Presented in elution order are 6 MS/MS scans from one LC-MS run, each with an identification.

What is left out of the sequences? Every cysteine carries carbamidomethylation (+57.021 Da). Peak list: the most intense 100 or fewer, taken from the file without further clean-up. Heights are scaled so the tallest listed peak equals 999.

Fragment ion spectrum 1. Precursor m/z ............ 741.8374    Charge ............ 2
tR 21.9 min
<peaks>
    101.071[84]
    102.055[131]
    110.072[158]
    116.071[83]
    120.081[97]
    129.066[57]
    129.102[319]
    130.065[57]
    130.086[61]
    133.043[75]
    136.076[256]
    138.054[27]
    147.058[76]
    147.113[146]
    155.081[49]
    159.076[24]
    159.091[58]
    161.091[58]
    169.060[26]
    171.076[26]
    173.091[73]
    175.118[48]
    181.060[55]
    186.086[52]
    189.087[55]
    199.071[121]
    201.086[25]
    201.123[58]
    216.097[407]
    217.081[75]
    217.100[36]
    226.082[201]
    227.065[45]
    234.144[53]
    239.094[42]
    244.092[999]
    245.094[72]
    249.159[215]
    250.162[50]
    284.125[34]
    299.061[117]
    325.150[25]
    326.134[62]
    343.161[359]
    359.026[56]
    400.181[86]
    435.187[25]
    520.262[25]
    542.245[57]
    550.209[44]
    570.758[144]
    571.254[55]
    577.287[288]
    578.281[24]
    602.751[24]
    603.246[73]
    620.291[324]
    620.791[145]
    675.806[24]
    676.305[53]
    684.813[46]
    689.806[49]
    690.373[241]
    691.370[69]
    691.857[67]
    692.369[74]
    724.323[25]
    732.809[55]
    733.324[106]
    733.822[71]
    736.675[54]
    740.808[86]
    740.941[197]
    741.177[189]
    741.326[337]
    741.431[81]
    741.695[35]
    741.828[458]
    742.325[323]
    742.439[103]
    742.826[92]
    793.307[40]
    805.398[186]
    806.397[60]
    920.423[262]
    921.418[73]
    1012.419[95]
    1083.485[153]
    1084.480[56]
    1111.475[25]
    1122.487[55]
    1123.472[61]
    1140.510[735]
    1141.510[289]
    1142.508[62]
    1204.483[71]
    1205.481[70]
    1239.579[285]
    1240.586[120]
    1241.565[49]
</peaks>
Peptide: NEVGYDDIGGCRK (confidence 0.99)
Bonds covered: 10 of 12
Source protein: Transitional endoplasmic reticulum ATPase (VCP, P55072)
Residues: 199-211
Taxon: Homo sapiens
Order not fixed by the main ion series: G10-R12
Identified fragments: 147.113 y_1, 520.262 y_4, 577.287 y_5, 690.373 y_6, 805.398 y_7, 920.423 y_8, 1083.485 y_9, 542.245 y_9²⁺, 1140.510 y_10, 570.758 y_10²⁺, 1239.579 y_11, 620.291 y_11²⁺, 684.813 y_12²⁺, 244.092 b_2, 343.161 b_3, 400.181 b_4, 129.102 y_1-H2O, 130.086 y_1-NH3, 1123.472 y_10-NH3, 675.806 y_12-H2O²⁺, 676.305 y_12-NH3²⁺, 226.082 b_2-H2O, 227.065 b_2-NH3, 325.150 b_3-H2O, 326.134 b_3-NH3, 216.097 a_2, 733.324 precursor-NH3²⁺, 435.187 int VGYD, 102.055 immonium E, 133.043 immonium C(cam), 136.076 immonium Y, 217.100 a_2 iso1, 245.094 b_2 iso1, 571.254 y_10²⁺ iso1, 620.791 y_11²⁺ iso1, 691.370 y_6 iso1, 733.822 precursor-NH3²⁺ iso1, 806.397 y_7 iso1, 1084.480 y_9 iso1, 1141.510 y_10 iso1, 1142.508 y_10 iso2, 1240.586 y_11 iso1

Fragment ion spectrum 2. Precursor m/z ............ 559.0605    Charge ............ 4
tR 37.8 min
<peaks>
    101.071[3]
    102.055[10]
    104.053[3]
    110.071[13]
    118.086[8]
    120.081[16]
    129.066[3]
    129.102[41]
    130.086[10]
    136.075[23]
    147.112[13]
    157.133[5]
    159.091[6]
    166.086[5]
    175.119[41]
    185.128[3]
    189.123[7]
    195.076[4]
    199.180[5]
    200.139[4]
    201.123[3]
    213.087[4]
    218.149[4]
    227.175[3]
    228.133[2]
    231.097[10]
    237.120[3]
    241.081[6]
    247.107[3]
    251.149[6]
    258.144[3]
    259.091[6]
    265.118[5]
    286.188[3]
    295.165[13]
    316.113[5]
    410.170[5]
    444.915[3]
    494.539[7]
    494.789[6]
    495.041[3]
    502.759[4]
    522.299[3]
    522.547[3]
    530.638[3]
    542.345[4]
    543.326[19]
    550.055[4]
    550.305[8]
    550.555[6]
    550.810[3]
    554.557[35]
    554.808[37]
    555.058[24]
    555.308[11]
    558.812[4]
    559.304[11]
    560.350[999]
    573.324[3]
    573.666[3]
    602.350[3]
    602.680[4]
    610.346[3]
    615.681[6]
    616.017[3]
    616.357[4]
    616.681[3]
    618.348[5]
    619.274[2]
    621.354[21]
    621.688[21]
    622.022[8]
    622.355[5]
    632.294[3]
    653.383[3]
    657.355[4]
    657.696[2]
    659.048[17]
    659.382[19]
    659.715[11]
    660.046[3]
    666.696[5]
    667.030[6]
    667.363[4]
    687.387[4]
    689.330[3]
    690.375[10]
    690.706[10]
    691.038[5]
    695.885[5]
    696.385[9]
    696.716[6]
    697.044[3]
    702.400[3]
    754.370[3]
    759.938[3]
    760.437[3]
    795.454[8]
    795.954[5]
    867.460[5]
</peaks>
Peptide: EELGSKAKFAGRNFRNPLAK (confidence 0.90)
Bonds covered: 8 of 19
Source protein: Alpha-enolase (ENO1, P06733)
Residues: 415-434
Taxon: Homo sapiens
Order not fixed by the main ion series: S5-K6, F9-L18
Identified fragments: 147.112 y_1, 218.149 y_2, 695.885 y_12²⁺, 759.938 y_13²⁺, 795.454 y_14²⁺, 530.638 y_14³⁺, 602.350 y_16³⁺, 621.354 y_17³⁺, 659.048 y_18³⁺, 494.539 y_18⁴⁺, 259.091 b_2, 129.102 y_1-H2O, 130.086 y_1-NH3, 200.139 y_2-H2O, 201.123 y_2-NH3, 241.081 b_2-H2O, 102.055 a_1, 231.097 a_2, 554.557 precursor-H2O⁴⁺, 554.808 precursor-NH3⁴⁺, 258.144 int LGS, 120.081 immonium F, 494.789 y_18⁴⁺ iso1, 495.041 y_18⁴⁺ iso2, 555.058 precursor-NH3⁴⁺ iso1, 555.308 precursor-NH3⁴⁺ iso2, 602.680 y_16³⁺ iso1, 621.688 y_17³⁺ iso1, 622.022 y_17³⁺ iso2, 622.355 y_17³⁺ iso3, 659.382 y_18³⁺ iso1, 659.715 y_18³⁺ iso2, 660.046 y_18³⁺ iso3, 760.437 y_13²⁺ iso1, 795.954 y_14²⁺ iso1

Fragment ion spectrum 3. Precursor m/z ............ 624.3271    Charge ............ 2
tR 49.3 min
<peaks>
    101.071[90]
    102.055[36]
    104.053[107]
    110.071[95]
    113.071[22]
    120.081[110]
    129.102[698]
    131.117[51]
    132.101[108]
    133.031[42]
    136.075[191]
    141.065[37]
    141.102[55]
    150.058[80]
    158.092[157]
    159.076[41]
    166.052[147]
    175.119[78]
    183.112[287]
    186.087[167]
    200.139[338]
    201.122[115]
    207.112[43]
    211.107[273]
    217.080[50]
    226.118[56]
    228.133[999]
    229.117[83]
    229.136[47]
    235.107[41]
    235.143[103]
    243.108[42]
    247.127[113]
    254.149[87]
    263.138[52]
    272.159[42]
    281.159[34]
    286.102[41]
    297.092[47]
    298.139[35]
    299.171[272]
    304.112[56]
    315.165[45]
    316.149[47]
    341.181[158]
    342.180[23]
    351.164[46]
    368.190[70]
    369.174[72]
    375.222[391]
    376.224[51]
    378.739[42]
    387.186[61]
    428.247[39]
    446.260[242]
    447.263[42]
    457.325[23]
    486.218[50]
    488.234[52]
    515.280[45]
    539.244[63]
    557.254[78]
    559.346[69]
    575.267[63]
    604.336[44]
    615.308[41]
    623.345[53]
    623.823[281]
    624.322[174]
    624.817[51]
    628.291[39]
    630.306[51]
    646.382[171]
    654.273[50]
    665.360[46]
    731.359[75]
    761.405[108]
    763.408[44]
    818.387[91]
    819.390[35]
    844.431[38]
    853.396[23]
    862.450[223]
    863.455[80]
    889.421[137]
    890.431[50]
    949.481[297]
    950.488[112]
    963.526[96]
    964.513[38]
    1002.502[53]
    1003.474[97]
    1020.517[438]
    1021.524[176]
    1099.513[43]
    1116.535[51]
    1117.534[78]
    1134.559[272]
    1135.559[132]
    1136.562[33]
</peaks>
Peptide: INASTDSLAKDL (confidence 0.99)
Bonds covered: 10 of 11
Source protein: A-kinase anchor protein 4 (AKAP4, Q5JQC9)
Residues: 533-544
Taxon: Homo sapiens
Order not fixed by the main ion series: D6-S7
Identified fragments: 132.101 y_1, 247.127 y_2, 375.222 y_3, 446.260 y_4, 559.346 y_5, 761.405 y_7, 862.450 y_8, 949.481 y_9, 1020.517 y_10, 1134.559 y_11, 228.133 b_2, 299.171 b_3, 229.117 y_2-H2O, 428.247 y_4-H2O, 844.431 y_8-H2O, 1002.502 y_10-H2O, 1117.534 y_11-NH3, 211.107 b_2-NH3, 281.159 b_3-H2O, 368.190 b_4-H2O, 369.174 b_4-NH3, 1099.513 b_11-NH3, 200.139 a_2, 624.322 precursor²⁺, 141.065 int AS-H2O, 158.092 int NA-CO, 159.076 int AS, 183.112 int SL-H2O, 186.087 int NA, 201.122 int SL, 217.080 int TD, 254.149 int SLA-H2O, 272.159 int SLA, 286.102 int STD-H2O, 298.139 int DSL-H2O, 304.112 int STD, 315.165 int AKD, 316.149 int DSL, 387.186 int DSLA, 229.136 b_2 iso1, 376.224 y_3 iso1, 447.263 y_4 iso1, 863.455 y_8 iso1, 950.488 y_9 iso1, 1021.524 y_10 iso1, 1135.559 y_11 iso1, 1136.562 y_11 iso2

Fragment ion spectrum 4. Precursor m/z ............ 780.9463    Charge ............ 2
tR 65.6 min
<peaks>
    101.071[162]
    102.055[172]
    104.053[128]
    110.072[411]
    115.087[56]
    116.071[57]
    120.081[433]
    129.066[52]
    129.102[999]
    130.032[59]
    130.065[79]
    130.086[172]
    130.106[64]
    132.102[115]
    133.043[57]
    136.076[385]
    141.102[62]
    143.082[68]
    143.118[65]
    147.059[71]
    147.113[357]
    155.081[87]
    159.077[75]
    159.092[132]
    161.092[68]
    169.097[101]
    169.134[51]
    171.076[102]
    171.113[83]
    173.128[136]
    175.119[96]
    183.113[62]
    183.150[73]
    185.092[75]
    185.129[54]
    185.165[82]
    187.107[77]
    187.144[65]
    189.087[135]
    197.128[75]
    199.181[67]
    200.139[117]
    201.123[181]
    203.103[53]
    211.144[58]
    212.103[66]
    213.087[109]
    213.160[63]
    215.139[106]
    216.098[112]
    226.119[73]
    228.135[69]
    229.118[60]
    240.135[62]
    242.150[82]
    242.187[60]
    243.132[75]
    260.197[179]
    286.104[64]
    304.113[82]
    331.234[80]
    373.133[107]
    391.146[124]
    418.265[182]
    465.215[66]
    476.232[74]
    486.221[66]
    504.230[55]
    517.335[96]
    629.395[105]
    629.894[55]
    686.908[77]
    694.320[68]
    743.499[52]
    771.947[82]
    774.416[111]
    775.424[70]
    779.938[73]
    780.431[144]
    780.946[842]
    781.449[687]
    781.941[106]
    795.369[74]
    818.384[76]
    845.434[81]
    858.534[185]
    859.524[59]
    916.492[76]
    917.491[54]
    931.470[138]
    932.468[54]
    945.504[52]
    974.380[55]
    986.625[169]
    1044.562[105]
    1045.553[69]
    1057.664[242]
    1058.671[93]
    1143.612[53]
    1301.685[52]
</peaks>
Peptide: STDSLAKDLIVSALK (confidence 0.99)
Bonds covered: 13 of 14
Source protein: A-kinase anchor protein 4 (AKAP4, Q5JQC9)
Residues: 536-550
Taxon: Homo sapiens
Order not fixed by the main ion series: S1-T2
Identified fragments: 147.113 y_1, 260.197 y_2, 331.234 y_3, 418.265 y_4, 517.335 y_5, 743.499 y_7, 858.534 y_8, 986.625 y_9, 1057.664 y_10, 629.395 y_12²⁺, 686.908 y_13²⁺, 189.087 b_2, 304.113 b_3, 391.146 b_4, 504.230 b_5, 818.384 b_8, 931.470 b_9, 1044.562 b_10, 1143.612 b_11, 1301.685 b_13, 129.102 y_1-H2O, 130.086 y_1-NH3, 242.187 y_2-H2O, 171.076 b_2-H2O, 286.104 b_3-H2O, 373.133 b_4-H2O, 486.221 b_5-H2O, 161.092 a_2, 476.232 a_5, 771.947 precursor-H2O²⁺, 780.946 precursor²⁺, 629.894 y_12²⁺ iso1, 781.449 precursor²⁺ iso1, 932.468 b_9 iso1, 1058.671 y_10 iso1

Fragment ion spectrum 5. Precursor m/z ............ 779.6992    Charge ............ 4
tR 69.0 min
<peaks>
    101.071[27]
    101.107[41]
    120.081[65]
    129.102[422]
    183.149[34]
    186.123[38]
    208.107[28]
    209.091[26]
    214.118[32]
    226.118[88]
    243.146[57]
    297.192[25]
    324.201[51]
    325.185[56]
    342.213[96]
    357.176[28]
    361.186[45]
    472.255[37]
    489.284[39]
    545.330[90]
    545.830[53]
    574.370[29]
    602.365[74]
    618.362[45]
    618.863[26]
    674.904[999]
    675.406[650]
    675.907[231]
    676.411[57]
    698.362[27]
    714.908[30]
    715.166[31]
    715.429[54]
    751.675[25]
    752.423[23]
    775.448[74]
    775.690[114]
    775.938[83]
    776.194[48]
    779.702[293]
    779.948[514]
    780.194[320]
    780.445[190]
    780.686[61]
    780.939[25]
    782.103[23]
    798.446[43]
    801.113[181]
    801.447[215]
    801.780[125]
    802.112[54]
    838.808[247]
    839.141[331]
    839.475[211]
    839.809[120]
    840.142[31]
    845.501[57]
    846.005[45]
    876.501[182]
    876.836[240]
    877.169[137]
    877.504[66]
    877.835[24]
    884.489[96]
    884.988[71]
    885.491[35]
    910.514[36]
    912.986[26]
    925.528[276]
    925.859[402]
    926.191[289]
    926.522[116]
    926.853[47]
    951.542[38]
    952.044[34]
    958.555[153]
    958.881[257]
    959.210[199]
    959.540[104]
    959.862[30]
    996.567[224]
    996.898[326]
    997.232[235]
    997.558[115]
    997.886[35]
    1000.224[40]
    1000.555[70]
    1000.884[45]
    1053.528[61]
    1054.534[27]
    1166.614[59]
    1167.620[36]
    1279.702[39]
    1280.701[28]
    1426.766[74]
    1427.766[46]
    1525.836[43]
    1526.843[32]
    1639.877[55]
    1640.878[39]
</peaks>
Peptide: KNVFIIGATNRPDIIDPAILRPGRLDQL (confidence 0.99)
Bonds covered: 11 of 27
Source protein: Transitional endoplasmic reticulum ATPase (VCP, P55072)
Residues: 615-642
Taxon: Homo sapiens
Order not fixed by the main ion series: A8-R11, P12-D13, I14-D16, P17-R21, P22-L28
Identified fragments: 798.446 y_7, 674.904 y_12²⁺, 845.501 y_15²⁺, 951.542 y_17²⁺, 782.103 y_21³⁺, 801.113 y_22³⁺, 838.808 y_23³⁺, 876.501 y_24³⁺, 925.528 y_25³⁺, 958.555 y_26³⁺, 996.567 y_27³⁺, 243.146 b_2, 342.213 b_3, 489.284 b_4, 602.365 b_5, 1426.766 b_13, 884.489 b_16²⁺, 357.176 y_3-H2O, 226.118 b_2-NH3, 324.201 b_3-H2O, 325.185 b_3-NH3, 472.255 b_4-NH3, 101.107 a_1, 574.370 a_5, 775.448 precursor-NH3⁴⁺, 779.702 precursor⁴⁺, 186.123 int NV-CO, 214.118 int NV, 361.186 int NVF, 101.071 immonium Q, 120.081 immonium F, 675.406 y_12²⁺ iso1, 675.907 y_12²⁺ iso2, 676.411 y_12²⁺ iso3, 779.948 precursor⁴⁺ iso1, 780.194 precursor⁴⁺ iso2, 780.445 precursor⁴⁺ iso3, 801.447 y_22³⁺ iso1, 801.780 y_22³⁺ iso2, 802.112 y_22³⁺ iso3, 839.141 y_23³⁺ iso1, 839.475 y_23³⁺ iso2, 839.809 y_23³⁺ iso3, 846.005 y_15²⁺ iso1, 876.836 y_24³⁺ iso1, 877.169 y_24³⁺ iso2, 877.504 y_24³⁺ iso3, 884.988 b_16²⁺ iso1, 885.491 b_16²⁺ iso2, 925.859 y_25³⁺ iso1, 926.191 y_25³⁺ iso2, 926.522 y_25³⁺ iso3, 952.044 y_17²⁺ iso1, 958.881 y_26³⁺ iso1, 959.210 y_26³⁺ iso2, 959.540 y_26³⁺ iso3, 996.898 y_27³⁺ iso1, 997.232 y_27³⁺ iso2, 997.558 y_27³⁺ iso3, 1427.766 b_13 iso1

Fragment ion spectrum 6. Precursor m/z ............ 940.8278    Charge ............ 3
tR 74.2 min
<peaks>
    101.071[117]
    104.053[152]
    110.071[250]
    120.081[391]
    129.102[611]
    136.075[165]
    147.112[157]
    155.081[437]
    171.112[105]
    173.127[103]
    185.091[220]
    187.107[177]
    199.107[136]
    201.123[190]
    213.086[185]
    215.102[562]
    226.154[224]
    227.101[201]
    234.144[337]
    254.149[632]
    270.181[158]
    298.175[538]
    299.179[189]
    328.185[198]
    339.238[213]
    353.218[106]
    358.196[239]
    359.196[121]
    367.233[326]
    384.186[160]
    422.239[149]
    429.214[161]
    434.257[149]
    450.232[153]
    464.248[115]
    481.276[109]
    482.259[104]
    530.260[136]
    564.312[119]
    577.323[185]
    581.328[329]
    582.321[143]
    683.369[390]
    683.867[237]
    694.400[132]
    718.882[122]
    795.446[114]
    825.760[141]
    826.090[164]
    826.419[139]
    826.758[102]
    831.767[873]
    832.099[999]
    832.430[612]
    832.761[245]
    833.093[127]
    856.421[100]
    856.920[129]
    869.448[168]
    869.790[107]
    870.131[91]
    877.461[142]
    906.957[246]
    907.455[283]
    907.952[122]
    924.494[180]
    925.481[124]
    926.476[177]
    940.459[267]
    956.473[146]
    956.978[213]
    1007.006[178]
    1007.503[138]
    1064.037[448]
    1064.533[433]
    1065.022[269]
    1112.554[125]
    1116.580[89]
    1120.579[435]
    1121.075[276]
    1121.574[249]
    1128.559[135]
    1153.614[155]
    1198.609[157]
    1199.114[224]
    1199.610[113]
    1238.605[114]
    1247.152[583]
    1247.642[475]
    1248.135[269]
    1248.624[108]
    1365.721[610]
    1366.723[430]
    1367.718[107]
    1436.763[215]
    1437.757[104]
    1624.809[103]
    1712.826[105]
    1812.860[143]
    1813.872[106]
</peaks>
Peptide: VDLPGVINTVTSGMAPDTKETIFSISK (confidence 0.99)
Bonds covered: 21 of 26
Source protein: Dynamin-like GTPase OPA1, mitochondrial (OPA1, O60313)
Residues: 397-423
Taxon: Homo sapiens
Order not fixed by the main ion series: V1-D2, G13-M14, P16-D17, T18-K19, S24-I25
Identified fragments: 147.112 y_1, 234.144 y_2, 434.257 y_4, 795.446 y_7, 924.494 y_8, 577.323 y_10²⁺, 1365.721 y_12, 683.369 y_12²⁺, 1436.763 y_13, 718.882 y_13²⁺, 1624.809 y_15, 856.421 y_16²⁺, 1812.860 y_17, 906.957 y_17²⁺, 956.473 y_18²⁺, 1007.006 y_19²⁺, 1198.609 y_23²⁺, 1247.152 y_24²⁺, 831.767 y_24³⁺, 215.102 b_2, 328.185 b_3, 482.259 b_5, 581.328 b_6, 694.400 b_7, 1064.037 b_21²⁺, 1120.579 b_22²⁺, 129.102 y_1-H2O, 564.312 y_5-NH3, 1238.605 y_24-NH3²⁺, 464.248 b_5-H2O, 187.107 a_2, 155.081 int PG, 173.127 int TV-CO, 185.091 int PD-CO, 201.123 int TV, 213.086 int PD, 254.149 int PGV, 270.181 int GVI, 367.233 int LPGV, 481.276 int PGVIN, 582.321 int PGVINT, 104.053 immonium M, 120.081 immonium F, 683.867 y_12²⁺ iso1, 832.099 y_24³⁺ iso1, 832.430 y_24³⁺ iso2, 832.761 y_24³⁺ iso3, 856.920 y_16²⁺ iso1, 907.455 y_17²⁺ iso1, 907.952 y_17²⁺ iso2, 956.978 y_18²⁺ iso1, 1007.503 y_19²⁺ iso1, 1064.533 b_21²⁺ iso1, 1121.075 b_22²⁺ iso1, 1121.574 b_22²⁺ iso2, 1199.114 y_23²⁺ iso1, 1199.610 y_23²⁺ iso2, 1366.723 y_12 iso1, 1367.718 y_12 iso2, 1437.757 y_13 iso1, 1813.872 y_17 iso1

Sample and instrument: This one is from Homo sapiens. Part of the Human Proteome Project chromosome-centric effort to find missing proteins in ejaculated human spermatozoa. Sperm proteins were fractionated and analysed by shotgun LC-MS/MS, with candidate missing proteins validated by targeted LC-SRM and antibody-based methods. Sample conditions: material: ejaculated spermatozoa. The spectra were recorded with HCD fragmentation.